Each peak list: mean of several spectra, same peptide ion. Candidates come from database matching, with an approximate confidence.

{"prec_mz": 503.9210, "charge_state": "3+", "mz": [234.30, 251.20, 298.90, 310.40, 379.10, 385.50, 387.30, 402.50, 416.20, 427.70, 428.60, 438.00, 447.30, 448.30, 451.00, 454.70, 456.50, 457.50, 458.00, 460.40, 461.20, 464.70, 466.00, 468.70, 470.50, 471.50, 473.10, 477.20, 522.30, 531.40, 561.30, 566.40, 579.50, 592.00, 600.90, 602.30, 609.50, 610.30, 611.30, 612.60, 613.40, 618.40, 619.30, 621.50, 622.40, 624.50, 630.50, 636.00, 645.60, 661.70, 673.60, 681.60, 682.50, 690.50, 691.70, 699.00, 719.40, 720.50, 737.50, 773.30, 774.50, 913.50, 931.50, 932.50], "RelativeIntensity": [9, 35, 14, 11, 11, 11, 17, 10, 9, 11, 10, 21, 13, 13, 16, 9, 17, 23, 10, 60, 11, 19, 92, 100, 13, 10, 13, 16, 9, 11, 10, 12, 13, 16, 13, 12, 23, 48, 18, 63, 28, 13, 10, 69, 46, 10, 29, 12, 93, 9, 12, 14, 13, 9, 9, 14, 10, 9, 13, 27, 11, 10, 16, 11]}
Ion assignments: 251.20 -> b2 | 379.10 -> b3 | 438.00 -> y6 2+ | 447.30 -> y3 | 451.00 -> b8 2+ | 466.00 -> y7 2+ or b4 | 561.30 -> b5-H2O | 566.40 -> y9 2+ | 600.90 -> b10 2+ | 610.30 -> y4 | 611.30 -> y4 M+1 | 621.50 -> y10-H2O 2+ | 630.50 -> y10 2+ | 699.00 -> y11 2+ | 737.50 -> b7 | 773.30 -> y5 | 931.50 -> y7 | 932.50 -> y7 M+1
Best match: IHQSIGTYYHYK [very strong]
Modified residues: none
Molecular formula: C71H100N18O19
Species: Schizosaccharomyces pombe
Residues whose order the peaks leave open: S4-I5, Y11-K12

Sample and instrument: Species of origin: Schizosaccharomyces pombe. Ion dissociation was performed by CID. Low-resolution MS/MS; allow 0.5 m/z on fragment masses.